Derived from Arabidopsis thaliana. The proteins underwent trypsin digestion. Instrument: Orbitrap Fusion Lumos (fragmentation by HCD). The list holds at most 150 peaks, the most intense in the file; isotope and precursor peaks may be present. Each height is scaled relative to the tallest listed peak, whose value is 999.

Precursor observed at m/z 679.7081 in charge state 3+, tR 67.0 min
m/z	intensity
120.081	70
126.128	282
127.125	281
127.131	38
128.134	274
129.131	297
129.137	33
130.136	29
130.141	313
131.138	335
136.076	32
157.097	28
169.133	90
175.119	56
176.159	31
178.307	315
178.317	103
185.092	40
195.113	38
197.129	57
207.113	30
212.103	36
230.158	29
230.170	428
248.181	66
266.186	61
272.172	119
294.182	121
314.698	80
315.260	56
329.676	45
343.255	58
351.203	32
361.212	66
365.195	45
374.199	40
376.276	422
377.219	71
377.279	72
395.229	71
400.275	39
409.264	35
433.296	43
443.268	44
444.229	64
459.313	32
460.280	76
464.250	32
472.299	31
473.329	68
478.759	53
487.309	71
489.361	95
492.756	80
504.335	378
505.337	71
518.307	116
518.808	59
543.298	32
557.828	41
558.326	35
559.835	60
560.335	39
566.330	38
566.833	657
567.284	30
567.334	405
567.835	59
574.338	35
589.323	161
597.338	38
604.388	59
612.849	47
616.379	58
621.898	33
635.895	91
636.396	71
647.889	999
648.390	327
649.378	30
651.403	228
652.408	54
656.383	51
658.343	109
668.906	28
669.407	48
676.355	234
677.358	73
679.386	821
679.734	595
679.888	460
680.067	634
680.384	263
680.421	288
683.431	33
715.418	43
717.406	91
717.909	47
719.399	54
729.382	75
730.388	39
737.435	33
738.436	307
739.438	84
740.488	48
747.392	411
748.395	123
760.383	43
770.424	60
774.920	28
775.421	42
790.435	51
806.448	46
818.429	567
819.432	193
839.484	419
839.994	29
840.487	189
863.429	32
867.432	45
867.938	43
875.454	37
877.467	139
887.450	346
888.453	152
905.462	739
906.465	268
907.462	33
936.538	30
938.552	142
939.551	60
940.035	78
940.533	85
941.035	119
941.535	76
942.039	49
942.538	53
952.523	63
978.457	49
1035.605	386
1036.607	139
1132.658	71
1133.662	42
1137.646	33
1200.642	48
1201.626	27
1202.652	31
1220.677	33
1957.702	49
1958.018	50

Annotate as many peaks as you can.
ion	m/z
y1 +K(tmt)	376.276
y2 +Q	504.335
y3 +F	651.403
y4 +S	738.436
y5 +T	839.484
y6 +V	938.552
y7 +P	1035.605
y7++	518.307
y8 +P	1132.658
y8++	566.833
b1 +(tmt)-M	361.212
b2 +V	460.280
b3 +E	589.323
b4 +S	676.355
b5 +A	747.392
b6 +A	818.429
b7 +S	905.462
y2-NH3	487.309
y8-H2O++	557.828
b4-H2O	658.343
b5-H2O	729.382
b7-H2O	887.450
a5	719.399
a6	790.435
a7	877.467
internal SP-CO	157.097
internal PV-CO	169.133
internal SP	185.092
internal PP	195.113
internal PV	197.129
internal PPV	294.182
internal PPVT	395.229
Imm-F	120.081
tag ion	230.170
tag reporter	126.128
tag reporter	127.125
tag reporter	127.131
tag reporter	128.134
tag reporter	129.131
tag reporter	129.137
tag reporter	130.136
tag reporter	130.141
tag reporter	131.138
y1 isotope	377.279
y2 isotope	505.337
y7++ isotope	518.808
y8-H2O++ isotope	558.326
y8++ isotope	567.334
y8++ 2nd isotope	567.835
y3 isotope	652.408
b4 isotope	677.358
b5-H2O isotope	730.388
y4 isotope	739.438
b5 isotope	748.395
b6 isotope	819.432
y5 isotope	840.487
b7-H2O isotope	888.453
b7 isotope	906.465
b7 2nd isotope	907.462
y6 isotope	939.551
y7 isotope	1036.607
y8 isotope	1133.662

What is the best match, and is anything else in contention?
(tmt)-MVESAASPPVTSFQK(tmt), probability 99%

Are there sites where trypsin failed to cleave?
None.